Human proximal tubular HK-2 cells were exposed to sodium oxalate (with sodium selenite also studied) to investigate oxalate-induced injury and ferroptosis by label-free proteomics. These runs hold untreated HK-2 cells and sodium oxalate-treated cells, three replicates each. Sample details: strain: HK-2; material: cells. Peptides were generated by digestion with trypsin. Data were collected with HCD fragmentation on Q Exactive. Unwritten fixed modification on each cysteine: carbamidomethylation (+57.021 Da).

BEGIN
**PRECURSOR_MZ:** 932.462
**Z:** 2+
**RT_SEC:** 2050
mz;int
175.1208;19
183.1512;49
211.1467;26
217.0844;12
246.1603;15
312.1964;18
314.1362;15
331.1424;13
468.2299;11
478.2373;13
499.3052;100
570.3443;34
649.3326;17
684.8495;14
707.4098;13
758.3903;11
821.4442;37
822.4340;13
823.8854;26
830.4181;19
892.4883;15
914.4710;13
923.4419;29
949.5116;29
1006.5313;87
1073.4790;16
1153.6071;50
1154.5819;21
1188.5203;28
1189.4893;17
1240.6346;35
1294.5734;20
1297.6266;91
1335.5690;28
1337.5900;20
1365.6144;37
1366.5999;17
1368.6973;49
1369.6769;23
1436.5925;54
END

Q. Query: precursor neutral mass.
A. The expression (m/z − 1.00728) × 2 evaluates to 1862.909 Da.

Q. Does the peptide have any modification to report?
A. None to report.

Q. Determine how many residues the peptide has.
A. It contains 21 residues.

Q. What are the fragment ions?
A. y(1) (175.12); y(2) (246.16); y(5) (499.31); y(6) (570.34); y(7) (707.41); y(9) (821.44); y(10) (892.49); y(11) (949.51); y(12) (1006.53); y(13) (1153.61); y(14) (1240.63); y(15)++ (649.33); y(16) (1368.70); y(16)++ (684.85); y(17)++ (758.39); y(19)++ (830.42); b(15) (1294.57); b(16) (1365.61); b(4)-H2O (331.14); precursor-H2O++ (923.44)

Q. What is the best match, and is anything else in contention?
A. FGGSFAGSFGGAGGHAPGVAR (confidence 99%)

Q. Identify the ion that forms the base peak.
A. Ion y(5) is the peak at m/z 499.3052: the last 5 residues (PGVAR), charge 1+.

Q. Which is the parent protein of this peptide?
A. Heterogeneous nuclear ribonucleoprotein M (HNRNPM, P52272), residues 630 to 650.

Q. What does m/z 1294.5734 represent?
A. The signal at m/z 1294.5734 is annotated b(15): the first 15 residues (FGGSFAGSFGGAGGH), charge 1+.